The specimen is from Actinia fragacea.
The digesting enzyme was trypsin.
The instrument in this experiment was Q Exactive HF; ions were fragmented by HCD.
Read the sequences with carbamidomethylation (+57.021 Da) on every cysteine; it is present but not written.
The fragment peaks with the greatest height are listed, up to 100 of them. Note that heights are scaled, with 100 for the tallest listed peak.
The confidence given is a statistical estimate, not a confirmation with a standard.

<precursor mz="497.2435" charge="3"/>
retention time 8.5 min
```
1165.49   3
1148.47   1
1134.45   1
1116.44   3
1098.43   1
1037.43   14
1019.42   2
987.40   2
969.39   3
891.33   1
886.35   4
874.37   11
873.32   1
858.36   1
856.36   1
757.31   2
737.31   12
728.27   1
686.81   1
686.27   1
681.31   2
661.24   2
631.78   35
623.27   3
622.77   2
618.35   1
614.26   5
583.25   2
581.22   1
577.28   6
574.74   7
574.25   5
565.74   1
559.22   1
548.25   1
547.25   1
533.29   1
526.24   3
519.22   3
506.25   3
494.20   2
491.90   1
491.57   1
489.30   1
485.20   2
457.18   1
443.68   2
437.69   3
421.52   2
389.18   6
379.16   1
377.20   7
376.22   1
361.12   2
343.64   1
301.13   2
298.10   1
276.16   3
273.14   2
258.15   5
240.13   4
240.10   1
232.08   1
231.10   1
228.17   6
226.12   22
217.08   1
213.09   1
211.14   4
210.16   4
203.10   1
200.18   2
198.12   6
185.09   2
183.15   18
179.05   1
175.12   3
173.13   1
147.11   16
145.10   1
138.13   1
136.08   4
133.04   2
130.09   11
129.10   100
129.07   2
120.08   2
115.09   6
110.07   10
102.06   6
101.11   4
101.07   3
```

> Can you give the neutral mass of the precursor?
It is 1488.709 Da, since (m/z − 1.00728) × 3 gives that value.

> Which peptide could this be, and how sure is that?
KVPQYHCAETEK
Match probability: 99%
Competing matches: nothing close

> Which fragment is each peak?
[(147.11, "y1"), (276.16, "y2"), (377.20, "y3"), (506.25, "y4"), (577.28, "y5"), (737.31, "y6"), (874.37, "y7"), (437.69, "y7^2+"), (1037.43, "y8"), (519.22, "y8^2+"), (1165.49, "y9"), (583.25, "y9^2+"), (631.78, "y10^2+"), (421.52, "y10^3+"), (681.31, "y11^2+"), (228.17, "b2"), (129.10, "y1-H2O"), (130.09, "y1-NH3"), (258.15, "y2-H2O"), (856.36, "y7-H2O"), (1019.42, "y8-H2O"), (1148.47, "y9-NH3"), (574.25, "y9-H2O^2+"), (574.74, "y9-NH3^2+"), (622.77, "y10-H2O^2+"), (210.16, "b2-H2O"), (211.14, "b2-NH3"), (548.25, "b9-H2O^2+"), (101.11, "a1"), (200.18, "a2"), (491.57, "prec-NH3^3+"), (198.12, "internal PQ-CO"), (203.10, "internal ET-CO"), (213.09, "internal ET-H2O"), (226.12, "internal PQ"), (231.10, "internal ET"), (232.08, "internal CA"), (273.14, "internal YH-CO"), (298.10, "internal HC"), (301.13, "internal YH"), (361.12, "internal CAE"), (389.18, "internal PQY"), (526.24, "internal PQYH"), (686.27, "internal PQYHC"), (757.31, "internal PQYHCA"), (101.07, "imm(Q)"), (102.06, "imm(E)"), (110.07, "imm(H)"), (133.04, "imm(C(cam))"), (136.08, "imm(Y)"), (491.90, "prec-NH3^3+ 13C"), (623.27, "y10-H2O^2+ 13C")]